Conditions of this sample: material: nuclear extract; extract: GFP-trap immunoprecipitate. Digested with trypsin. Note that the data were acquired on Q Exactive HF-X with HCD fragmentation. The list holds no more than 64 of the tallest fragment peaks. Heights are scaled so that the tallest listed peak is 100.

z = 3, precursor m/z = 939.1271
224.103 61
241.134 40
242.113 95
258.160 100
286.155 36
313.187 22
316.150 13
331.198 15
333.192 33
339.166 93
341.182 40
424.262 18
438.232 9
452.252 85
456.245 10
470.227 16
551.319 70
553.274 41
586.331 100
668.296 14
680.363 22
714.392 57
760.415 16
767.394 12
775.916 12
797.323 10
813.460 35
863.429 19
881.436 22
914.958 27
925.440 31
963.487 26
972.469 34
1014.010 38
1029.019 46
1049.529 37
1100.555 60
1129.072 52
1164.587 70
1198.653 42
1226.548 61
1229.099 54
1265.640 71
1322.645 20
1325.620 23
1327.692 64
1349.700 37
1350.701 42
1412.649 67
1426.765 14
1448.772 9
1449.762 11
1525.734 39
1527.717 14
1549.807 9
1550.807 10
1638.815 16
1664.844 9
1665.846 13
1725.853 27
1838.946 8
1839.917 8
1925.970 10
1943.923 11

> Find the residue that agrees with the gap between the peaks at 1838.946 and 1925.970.
Here the gap is 87.024, a match for serine (S) with its residue mass of 87.032.

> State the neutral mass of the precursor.
2814.359 Da. Working: subtract the proton mass 1.00728 from the m/z, then multiply by 3.

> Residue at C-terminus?
Lysine, symbol K.

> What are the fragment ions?
333.192 = y2 +WK | 553.274 = y4 +GY | 925.440 = y7 +KED | 1226.548 = y9 +WD | 1325.620 = y10 +V | 1412.649 = y11 +S | 1525.734 = y12 +L | 1638.815 = y13 +L | 1725.853 = y14 +S | 863.429 = y14(2+) | 1838.946 = y15 +L | 1925.970 = y16 +S | 963.487 = y16(2+) | 1014.010 = y17(2+) +T | 1049.529 = y18(2+) +A | 1229.099 = y21(2+) +EET | 242.113 = b3-18 | 341.182 = b4-18 | 470.227 = b5-18 | 316.150 = internal-SVE

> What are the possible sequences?
ATSVEETATSLSLLSVWDKEDGYWK
Assignment confidence: 99%

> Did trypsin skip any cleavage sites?
Uncut after K19; total 1.

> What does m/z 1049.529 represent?
m/z 1049.529 represents y18(2+), namely the last 18 residues (ATSLSLLSVWDKEDGYWK), charge 2+.

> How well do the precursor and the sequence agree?
The theoretical value, m/z 939.1273, yields a relative error of -0.2 ppm.